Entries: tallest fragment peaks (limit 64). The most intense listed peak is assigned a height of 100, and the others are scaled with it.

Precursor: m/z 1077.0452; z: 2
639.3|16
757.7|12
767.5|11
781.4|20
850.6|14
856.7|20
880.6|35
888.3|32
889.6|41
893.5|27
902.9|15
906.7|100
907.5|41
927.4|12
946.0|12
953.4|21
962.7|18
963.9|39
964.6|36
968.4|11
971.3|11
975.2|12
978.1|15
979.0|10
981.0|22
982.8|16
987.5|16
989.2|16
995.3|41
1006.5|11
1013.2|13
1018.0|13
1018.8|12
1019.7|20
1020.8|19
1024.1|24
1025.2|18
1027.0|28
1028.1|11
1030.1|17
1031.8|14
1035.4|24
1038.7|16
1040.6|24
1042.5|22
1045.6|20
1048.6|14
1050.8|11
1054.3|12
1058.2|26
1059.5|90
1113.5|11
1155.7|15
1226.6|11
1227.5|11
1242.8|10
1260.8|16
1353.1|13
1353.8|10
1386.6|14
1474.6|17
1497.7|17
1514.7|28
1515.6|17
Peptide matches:
1. LLDPSLQC(+57.02)ADFIYEELVK, almost certain, 99%
Modified residues: carbamidomethylation on C8 | Calculated mass: 2152.0762 Da | Matched intensity: 27% | Backbone bonds with an ion: 8 of 17 | Precursor neutral mass: 2152.076 Da
Peak assignments:
639.3,b6
767.5,b7
893.5,y7
906.7,y15++
927.4,b8
963.9,y16++
1040.6,y8
1113.5,b10
1155.7,y9
1226.6,y10
1260.8,b11
1386.6,y11
1497.7,y12-NH3
1514.7,y12
1515.6,y12 isotope

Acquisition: Digestion protease: trypsin. The fragments were produced by CID. Fragments were measured at unit resolution, so match them within 0.5 m/z.